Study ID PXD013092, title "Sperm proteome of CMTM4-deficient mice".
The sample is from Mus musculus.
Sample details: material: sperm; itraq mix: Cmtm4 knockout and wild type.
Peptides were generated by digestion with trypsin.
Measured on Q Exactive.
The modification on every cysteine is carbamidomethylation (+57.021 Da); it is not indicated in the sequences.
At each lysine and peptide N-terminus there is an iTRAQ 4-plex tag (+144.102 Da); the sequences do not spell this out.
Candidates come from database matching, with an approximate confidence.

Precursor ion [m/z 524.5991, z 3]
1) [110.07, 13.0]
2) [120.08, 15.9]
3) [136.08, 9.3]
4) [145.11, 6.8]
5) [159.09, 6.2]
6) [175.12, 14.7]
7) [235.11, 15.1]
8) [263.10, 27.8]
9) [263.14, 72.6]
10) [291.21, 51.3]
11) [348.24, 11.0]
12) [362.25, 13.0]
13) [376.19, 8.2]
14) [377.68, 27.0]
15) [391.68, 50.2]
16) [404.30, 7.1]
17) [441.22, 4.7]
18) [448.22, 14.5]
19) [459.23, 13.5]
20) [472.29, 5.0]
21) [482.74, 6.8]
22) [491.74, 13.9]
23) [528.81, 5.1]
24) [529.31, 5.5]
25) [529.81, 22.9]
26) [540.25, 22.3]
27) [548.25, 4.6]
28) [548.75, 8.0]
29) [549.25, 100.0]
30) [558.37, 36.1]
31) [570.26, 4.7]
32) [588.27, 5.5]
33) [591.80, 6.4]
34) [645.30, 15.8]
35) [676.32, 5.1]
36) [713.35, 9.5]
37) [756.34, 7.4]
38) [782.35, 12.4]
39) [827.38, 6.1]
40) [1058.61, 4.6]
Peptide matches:
  AQDEGHLSDIVPF (0.99)
Mods: only the fixed ones
Chemical formula: C67[13C]3H106N17[15N]O23
Mass error: +0.3 ppm
Matched intensity: 54%
Bonds covered: 8 of 12
Neutral mass: 1570.775 Da
Cleavage: one end was not made by the enzyme
Fragment ions: {"110.07": "H immonium", "120.08": "F immonium", "145.11": "cleaved tag", "263.14": "y2", "391.68": "b6^2+", "441.22": "b3-H2O", "448.22": "b7^2+", "459.23": "b3", "482.74": "b8-H2O^2+", "491.74": "b8^2+", "540.25": "b9-H2O^2+", "549.25": "b9^2+", "570.26": "b4-H2O", "588.27": "b4", "645.30": "b5", "782.35": "b6"}